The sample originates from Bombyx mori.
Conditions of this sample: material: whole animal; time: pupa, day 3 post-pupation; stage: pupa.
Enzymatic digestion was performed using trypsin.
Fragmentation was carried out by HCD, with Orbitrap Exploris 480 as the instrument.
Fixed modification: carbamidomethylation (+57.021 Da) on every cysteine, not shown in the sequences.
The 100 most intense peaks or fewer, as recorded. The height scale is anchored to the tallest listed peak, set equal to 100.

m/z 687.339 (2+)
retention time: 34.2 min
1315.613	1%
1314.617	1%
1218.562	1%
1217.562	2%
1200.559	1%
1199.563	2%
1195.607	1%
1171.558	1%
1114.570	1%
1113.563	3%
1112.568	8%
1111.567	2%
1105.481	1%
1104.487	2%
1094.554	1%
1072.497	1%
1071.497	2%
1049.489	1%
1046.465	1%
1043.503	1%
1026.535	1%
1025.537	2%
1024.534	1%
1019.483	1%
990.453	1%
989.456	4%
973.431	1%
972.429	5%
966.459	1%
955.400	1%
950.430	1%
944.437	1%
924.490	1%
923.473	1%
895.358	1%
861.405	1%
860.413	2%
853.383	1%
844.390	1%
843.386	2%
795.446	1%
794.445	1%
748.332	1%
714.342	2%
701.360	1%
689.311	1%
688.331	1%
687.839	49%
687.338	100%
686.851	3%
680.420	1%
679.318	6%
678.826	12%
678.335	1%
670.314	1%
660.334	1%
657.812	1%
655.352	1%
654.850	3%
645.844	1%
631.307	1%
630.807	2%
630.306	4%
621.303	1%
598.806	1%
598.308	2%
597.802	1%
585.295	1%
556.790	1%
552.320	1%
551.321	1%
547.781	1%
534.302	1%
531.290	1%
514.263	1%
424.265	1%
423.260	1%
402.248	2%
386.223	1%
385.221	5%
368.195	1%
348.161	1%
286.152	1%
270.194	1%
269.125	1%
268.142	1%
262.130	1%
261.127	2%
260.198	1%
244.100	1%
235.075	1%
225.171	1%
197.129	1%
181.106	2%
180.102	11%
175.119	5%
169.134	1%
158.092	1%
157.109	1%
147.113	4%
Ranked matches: {"RLDEAEEEVQR": "near certain, 99%"}
Modifications: none; Chemical formula: C55H92N18O23; Share of listed intensity explained: 70%; Bonds covered: 10 of 10; Observed mass: 1372.663 Da; Order not fixed by the main ion series: none
Fragment matches: 157.109 = y1-H2O | 158.092 = y1-NH3 | 175.119 = y1 | 270.194 = b2 | 286.152 = y2-NH3 | 368.195 = b3-NH3 | 385.221 = b3 | 386.223 = b3+i | 402.248 = y3 | 514.263 = b4 | 531.290 = y4 | 585.295 = b5 | 660.334 = y5 | 678.335 = precursor-H2O^2 | 678.826 = precursor-NH3^2 | 687.338 = precursor^2 | 687.839 = precursor^2+i | 714.342 = b6 | 843.386 = b7 | 844.390 = b7+i | 860.413 = y7 | 944.437 = a8 | 955.400 = b8-NH3 | 972.429 = b8 | 973.431 = b8+i | 989.456 = y8 | 990.453 = y8+i | 1043.503 = a9 | 1071.497 = b9 | 1072.497 = b9+i | 1104.487 = y9 | 1171.558 = a10 | 1199.563 = b10 | 1200.559 = b10+i | 1217.562 = y10 | 1218.562 = y10+i
Looks chimeric with: IM[Oxidation]STEDKQYLK [z=2] - 147.113 = y1 | 260.198 = y2 | 261.127 = b2 | 348.161 = b3 | 423.260 = y3 | 551.321 = y4 | 794.445 = y6 | 1024.534 = y8 | 1111.567 = y9